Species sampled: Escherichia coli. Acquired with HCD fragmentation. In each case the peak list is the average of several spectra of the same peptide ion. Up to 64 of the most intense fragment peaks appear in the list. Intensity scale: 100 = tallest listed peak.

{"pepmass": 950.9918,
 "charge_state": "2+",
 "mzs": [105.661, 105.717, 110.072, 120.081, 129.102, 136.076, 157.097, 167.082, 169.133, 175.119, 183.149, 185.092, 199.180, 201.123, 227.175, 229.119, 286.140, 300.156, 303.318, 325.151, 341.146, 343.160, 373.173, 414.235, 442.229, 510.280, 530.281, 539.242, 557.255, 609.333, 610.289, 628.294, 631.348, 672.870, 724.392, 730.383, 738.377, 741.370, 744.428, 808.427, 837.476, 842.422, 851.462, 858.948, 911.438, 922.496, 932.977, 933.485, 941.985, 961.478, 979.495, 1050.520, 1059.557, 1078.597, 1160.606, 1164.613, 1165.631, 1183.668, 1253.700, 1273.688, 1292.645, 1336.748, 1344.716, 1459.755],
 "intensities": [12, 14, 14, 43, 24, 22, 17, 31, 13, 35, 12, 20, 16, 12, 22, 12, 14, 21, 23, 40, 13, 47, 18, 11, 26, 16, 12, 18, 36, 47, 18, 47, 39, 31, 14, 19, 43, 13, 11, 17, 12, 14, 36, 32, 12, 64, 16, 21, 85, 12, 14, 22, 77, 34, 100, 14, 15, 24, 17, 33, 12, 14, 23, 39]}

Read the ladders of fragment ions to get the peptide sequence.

Precursor m/z 950.9918, charge 2+, neutral mass 1899.969 Da.

y series, read from the C-terminus, beginning at water plus a proton (19.018):
y1 175.119: +156.101 = R
y ion 609.333: +434.214 = an unassigned stretch
y ion 738.377: +129.044 = E
y ion 851.462: +113.085 = L/I
y ion 922.496: +71.034 = A
y ion 1059.557: +137.061 = H
y ion 1160.606: +101.049 = T
y ion 1273.688: +113.082 = L/I
y ion 1344.716: +71.028 = A
y ion 1459.755: +115.039 = D
Last y ion to MH+: 441.22 = an unassigned stretch

b series (read from the N-terminus; start 1.007, a proton):
b2 185.092: +184.085 = tentatively P + S, order unknown
b3 286.140: +101.048 = T
b4 343.160: +57.020 = G
b5 442.229: +99.069 = V
b6 557.255: +115.026 = D
b7 628.294: +71.039 = A
b8 741.370: +113.076 = L/I
b9 842.422: +101.052 = T
b10 979.495: +137.073 = H
b11 1050.520: +71.025 = A
b13 1292.645: +242.125 = tentatively E + L/I, or K + N, order unknown

Together the steps give [184.085 Da]TGVDALTHALE[434.214 Da]R, with each open stretch written as its mass. L stands for leucine or isoleucine, which have the same mass.

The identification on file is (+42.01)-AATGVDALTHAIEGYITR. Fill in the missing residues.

(+42.01)-AA weighs 184.085, for the gap of 184.085.
GYIT weighs 434.217, for the gap of 434.214.
Peptide mass: 1899.969 Da (calculated).

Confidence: 99%
Peak assignments:
y10 1160.606
p-18^2+ 941.985
y9 1059.557
y8 922.496
y5 609.333
b7 628.294
b4 343.160
y6 738.377
b4-18 325.151
y13 1459.755
y7 851.462
b6 557.255
y1 175.119
y11 1273.688
y16^2+ 858.948
y12^2+ 672.870
b2-18 167.082
b5 442.229
y12 1344.716
immonium Y 136.076
b11 1050.520
int(DAL) 300.156
b2 185.092
y13^2+ 730.383
b7-18 610.289
int(TGVD) 373.173
b6-18 539.242
y15^2+ 808.427
a2 157.097
b9 842.422
immonium H 110.072
b3 286.140
b10 979.495
b8 741.370
b13 1292.645
b10-18 961.478
y9^2+ 530.281
a5 414.235